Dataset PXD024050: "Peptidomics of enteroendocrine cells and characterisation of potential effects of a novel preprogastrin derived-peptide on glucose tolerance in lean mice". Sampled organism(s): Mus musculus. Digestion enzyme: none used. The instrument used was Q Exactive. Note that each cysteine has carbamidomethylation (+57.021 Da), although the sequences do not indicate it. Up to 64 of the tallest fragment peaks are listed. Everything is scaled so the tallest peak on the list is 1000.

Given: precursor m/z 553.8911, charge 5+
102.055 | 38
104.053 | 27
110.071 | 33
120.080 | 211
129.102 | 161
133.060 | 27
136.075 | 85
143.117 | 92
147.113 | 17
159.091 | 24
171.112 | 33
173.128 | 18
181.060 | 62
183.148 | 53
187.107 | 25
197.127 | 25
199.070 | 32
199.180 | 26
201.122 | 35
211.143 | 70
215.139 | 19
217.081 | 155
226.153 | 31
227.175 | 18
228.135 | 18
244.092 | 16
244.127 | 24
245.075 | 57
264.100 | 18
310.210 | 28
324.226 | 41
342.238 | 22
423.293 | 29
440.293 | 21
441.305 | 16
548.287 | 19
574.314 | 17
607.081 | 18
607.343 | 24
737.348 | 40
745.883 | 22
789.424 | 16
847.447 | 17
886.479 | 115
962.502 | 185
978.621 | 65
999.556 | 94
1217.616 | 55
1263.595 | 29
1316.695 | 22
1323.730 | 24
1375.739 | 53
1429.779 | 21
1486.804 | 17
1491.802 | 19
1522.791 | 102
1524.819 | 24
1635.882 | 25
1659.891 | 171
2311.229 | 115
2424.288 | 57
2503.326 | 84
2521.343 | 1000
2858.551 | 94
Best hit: DEPLGRVSFELFADKVPKTAENFR, probable
Modified residues: none; Molecular formula: C125H193N33O38; Calculated mass: 2764.4184 Da; Backbone bonds with an ion: 7 of 23; Organism: Mus musculus; Order not fixed by the main ion series: D1-E2, L4-E10, A13-V16, P17-K18, T19-R24
Fragment matches:
m/z 737.348: y6
m/z 962.502: y8
m/z 1375.739: y12
m/z 1522.791: y13
m/z 1635.882: y14
m/z 2424.288: y21
m/z 2521.343: y22
m/z 245.075: b2
m/z 2503.326: y22-H2O
m/z 1316.695: y23-H2O(2+)
m/z 217.081: a2
m/z 143.117: int LG-CO
m/z 171.112: int LG
m/z 183.148: int PL-CO
m/z 187.107: int VS
m/z 197.127: int VP
m/z 211.143: int PL
m/z 226.153: int PK
m/z 244.092: int EN
m/z 244.127: int DK
m/z 102.055: E immonium
m/z 120.080: F immonium